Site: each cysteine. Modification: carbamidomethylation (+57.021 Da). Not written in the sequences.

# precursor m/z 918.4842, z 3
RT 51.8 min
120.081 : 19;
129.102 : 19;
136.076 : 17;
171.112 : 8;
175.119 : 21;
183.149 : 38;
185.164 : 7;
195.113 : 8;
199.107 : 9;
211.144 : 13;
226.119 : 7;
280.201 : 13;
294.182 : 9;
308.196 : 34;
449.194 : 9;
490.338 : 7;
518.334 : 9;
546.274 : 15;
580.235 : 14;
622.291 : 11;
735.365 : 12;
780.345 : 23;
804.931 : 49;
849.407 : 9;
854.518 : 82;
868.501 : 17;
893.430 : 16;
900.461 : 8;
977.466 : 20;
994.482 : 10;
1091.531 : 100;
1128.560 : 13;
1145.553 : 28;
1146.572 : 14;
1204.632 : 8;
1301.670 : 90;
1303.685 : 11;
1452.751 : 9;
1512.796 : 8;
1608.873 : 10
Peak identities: 136.076 immonium Y, 171.112 internal-PT-CO, 175.119 y1, 183.149 internal-PI-CO, 195.113 internal-PP, 199.107 internal-PT, 211.144 internal-PI, 226.119 b2-NH3, 308.196 internal-PPI, 449.194 y4, 518.334 internal-PPIPI, 546.274 y10++, 580.235 y5, 622.291 b5, 735.365 b6, 780.345 y7, 804.931 y15++, 849.407 b7, 893.430 y8, 977.466 b8, 994.482 y9, 1091.531 y10, 1145.553 b10, 1204.632 y11, 1301.670 y12, 1452.751 b13, 1608.873 y15
Best hit: KNESYLNQPAPPIPIPTLSLMGGCR
Reliability: 0.90
Modified residues: only the fixed ones
Calculated mass: 2752.4040 Da
Error: +9.7 ppm
Precursor neutral mass: 2752.431 Da
Order not shown by the fragments: K1-Y5, P9-A10, P11-I13, S19-L20, G22-C24

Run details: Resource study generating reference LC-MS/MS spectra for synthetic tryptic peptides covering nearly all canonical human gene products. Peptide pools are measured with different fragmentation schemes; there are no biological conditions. Conditions of this sample: run type: standard. Fragmentation type: HCD. Material: synthetic peptides.